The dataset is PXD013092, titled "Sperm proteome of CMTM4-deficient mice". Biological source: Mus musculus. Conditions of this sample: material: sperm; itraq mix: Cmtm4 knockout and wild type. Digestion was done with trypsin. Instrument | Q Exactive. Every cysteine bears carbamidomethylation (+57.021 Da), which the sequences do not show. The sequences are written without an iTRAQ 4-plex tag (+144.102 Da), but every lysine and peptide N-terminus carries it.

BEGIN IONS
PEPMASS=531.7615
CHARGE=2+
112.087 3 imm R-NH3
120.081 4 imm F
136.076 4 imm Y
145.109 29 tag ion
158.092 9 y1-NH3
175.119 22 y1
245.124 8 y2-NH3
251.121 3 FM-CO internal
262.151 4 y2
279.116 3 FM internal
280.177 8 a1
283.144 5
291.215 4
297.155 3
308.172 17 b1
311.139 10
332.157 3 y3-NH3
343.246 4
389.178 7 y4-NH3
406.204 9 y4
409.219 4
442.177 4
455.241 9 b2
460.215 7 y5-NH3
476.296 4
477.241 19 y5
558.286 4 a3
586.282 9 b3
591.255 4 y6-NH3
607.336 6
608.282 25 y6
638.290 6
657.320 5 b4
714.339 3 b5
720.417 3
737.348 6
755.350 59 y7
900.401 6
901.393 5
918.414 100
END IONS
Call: YFMAGSSR
Reliability: 99%
Other contenders: nothing close
Modified residues: only the fixed ones
Chemical formula: C44[13C]3H71N12[15N]O13S
Matched intensity: 62%
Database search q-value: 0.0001
Source protein: Endoplasmin (Hsp90b1, P08113)
Residues: 539-546
Measured neutral mass: 1061.508 Da